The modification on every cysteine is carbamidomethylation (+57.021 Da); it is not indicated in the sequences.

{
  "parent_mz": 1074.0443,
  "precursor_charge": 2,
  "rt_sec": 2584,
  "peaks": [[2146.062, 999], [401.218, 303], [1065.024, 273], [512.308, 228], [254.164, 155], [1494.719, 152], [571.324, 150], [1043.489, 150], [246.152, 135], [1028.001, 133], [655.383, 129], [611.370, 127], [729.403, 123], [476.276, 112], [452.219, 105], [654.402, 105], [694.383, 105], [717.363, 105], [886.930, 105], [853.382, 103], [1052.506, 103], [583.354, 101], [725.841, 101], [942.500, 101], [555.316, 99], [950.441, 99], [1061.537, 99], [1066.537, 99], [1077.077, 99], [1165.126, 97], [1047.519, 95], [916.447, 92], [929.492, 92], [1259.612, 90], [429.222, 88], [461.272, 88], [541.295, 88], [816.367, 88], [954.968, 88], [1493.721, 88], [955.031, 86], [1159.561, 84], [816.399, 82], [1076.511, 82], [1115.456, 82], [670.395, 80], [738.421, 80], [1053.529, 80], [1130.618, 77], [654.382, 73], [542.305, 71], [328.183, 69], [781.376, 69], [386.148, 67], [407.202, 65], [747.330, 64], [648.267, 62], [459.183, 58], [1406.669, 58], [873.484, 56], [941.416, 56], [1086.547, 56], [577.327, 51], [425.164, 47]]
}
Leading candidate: LVADAAISFTDNCVVGIEPR
How sure: 0.90
Mods: only the fixed ones
Molecular formula: C93H151N25O31S
Calculated monoisotopic mass: 2146.0729 Da
Mass error: +0.6 ppm
Explained intensity: 23%
Bond coverage: 8 of 19
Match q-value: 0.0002
From protein: Fumarate hydratase class II (fumC, Q9A6I5)
Ion assignments:
401.218,y3
571.324,y5
670.395,y6
929.492,y8
1259.612,y11
1406.669,y12
1493.721,y13
541.295,b6
654.382,b7
254.164,y2-H2O
1086.547,b11-H2O
1065.024,prec-H2O++
1494.719,y13 isotope

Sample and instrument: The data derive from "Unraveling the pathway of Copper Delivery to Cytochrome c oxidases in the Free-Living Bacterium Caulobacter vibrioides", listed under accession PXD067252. The sample under study is from Caulobacter vibrioides NA1000. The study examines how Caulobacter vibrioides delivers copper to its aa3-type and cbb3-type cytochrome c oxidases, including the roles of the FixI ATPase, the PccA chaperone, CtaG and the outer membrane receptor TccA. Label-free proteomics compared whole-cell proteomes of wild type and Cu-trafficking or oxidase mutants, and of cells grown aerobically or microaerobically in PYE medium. Sample details: strain: NA1000; material: whole cells. Proteolysis: trypsin. Note that the instrument was timsTOF Pro.